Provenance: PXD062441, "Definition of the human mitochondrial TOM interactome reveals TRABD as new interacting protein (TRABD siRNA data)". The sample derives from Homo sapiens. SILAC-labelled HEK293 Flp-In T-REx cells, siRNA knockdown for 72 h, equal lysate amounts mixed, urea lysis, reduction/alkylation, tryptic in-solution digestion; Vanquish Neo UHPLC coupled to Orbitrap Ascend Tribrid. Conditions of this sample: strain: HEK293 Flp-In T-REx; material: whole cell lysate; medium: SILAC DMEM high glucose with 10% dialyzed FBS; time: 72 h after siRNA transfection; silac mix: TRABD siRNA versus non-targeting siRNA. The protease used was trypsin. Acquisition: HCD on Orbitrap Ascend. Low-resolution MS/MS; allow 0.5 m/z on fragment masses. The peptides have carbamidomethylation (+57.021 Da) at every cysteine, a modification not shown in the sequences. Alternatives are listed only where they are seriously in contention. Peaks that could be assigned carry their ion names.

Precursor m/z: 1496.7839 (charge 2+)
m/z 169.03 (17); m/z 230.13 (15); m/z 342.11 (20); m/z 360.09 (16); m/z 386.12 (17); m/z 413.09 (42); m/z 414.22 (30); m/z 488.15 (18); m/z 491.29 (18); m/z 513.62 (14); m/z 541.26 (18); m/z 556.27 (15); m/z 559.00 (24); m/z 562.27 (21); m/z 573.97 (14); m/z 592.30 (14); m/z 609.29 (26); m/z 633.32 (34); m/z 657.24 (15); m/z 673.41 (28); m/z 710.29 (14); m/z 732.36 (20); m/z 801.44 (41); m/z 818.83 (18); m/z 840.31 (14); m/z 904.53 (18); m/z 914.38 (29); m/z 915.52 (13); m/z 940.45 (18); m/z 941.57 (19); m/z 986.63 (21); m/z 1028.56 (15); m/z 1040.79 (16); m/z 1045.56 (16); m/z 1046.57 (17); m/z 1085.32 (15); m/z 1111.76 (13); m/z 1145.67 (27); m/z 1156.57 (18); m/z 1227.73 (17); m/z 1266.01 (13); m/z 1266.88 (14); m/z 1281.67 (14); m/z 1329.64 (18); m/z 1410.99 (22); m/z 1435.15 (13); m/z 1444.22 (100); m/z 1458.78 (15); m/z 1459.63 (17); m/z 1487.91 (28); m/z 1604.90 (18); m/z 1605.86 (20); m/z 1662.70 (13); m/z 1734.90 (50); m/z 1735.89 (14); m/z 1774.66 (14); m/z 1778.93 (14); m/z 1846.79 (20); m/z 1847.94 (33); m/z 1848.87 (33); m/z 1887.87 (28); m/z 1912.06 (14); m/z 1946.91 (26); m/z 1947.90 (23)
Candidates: none found
Observed mass: 2991.553 Da